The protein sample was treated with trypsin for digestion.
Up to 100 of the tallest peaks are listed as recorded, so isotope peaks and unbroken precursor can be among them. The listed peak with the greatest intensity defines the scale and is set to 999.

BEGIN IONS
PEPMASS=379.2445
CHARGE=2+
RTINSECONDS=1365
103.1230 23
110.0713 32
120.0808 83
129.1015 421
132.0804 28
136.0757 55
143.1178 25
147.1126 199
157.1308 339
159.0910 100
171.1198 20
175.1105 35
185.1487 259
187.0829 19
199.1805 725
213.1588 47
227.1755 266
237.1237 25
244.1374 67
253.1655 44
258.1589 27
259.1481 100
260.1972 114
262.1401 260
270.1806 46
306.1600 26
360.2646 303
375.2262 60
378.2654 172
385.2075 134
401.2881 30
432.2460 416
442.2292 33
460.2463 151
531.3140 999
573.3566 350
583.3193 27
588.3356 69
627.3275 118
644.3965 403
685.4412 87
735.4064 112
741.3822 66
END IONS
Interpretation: LLVGLDK
Estimated probability: 0.99
Monoisotopic mass: 756.4745 Da; Mass error: -0.1 ppm; Neutral mass: 756.474 Da; Specificity: one end was not made by the enzyme
Peaks accounted for: 147.1126 y_1 | 262.1401 y_2 | 375.2262 y_3 | 432.2460 y_4 | 531.3140 y_5 | 644.3965 y_6 | 227.1755 b_2 | 129.1015 y_1-H2O | 199.1805 a_2 | 213.1588 internal LV | 270.1806 internal LVG | 385.2075 internal VGLD